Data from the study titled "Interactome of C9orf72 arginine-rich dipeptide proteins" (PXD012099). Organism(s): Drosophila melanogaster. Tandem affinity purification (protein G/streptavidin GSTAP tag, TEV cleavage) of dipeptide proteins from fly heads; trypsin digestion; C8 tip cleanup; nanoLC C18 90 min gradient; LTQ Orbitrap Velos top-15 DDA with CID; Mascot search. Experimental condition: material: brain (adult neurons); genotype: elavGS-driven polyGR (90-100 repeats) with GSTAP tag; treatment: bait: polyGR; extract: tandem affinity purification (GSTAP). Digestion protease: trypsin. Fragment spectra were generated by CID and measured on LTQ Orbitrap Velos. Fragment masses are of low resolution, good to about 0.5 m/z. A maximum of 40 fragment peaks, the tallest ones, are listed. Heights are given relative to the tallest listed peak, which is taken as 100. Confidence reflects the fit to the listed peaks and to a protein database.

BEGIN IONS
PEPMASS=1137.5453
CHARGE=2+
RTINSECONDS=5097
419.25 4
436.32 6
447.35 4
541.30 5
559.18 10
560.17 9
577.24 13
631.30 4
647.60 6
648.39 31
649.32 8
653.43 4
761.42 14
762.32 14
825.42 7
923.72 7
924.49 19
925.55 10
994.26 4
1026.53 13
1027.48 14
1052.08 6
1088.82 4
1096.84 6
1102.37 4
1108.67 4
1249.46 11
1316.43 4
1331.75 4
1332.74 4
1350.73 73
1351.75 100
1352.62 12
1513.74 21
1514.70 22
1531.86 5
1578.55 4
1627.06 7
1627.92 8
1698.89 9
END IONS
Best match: [Carbamidomethyl]-DVM[Oxidation]SAALYPQVTNDFLNFR
Reliability: likely
Lower-ranked matches: D[Carbamidomethyl]VM[Oxidation]SAALYPQVTNDFLNFR [long shot]
Localization is not certain.
Peak assignments for the first candidate: 436.32 y(3), 559.18 b(5)-H2O, 577.24 b(5), 631.30 b(6)-NH3, 648.39 b(6), 649.32 b(6) iso1, 761.42 b(7), 924.49 b(8), 925.55 y(7), 1026.53 y(8), 1108.67 y(9)-NH3, 1331.75 b(12)-H2O, 1350.73 y(11), 1513.74 y(12), 1514.70 y(12) iso1, 1627.06 y(13), 1627.92 y(13) iso1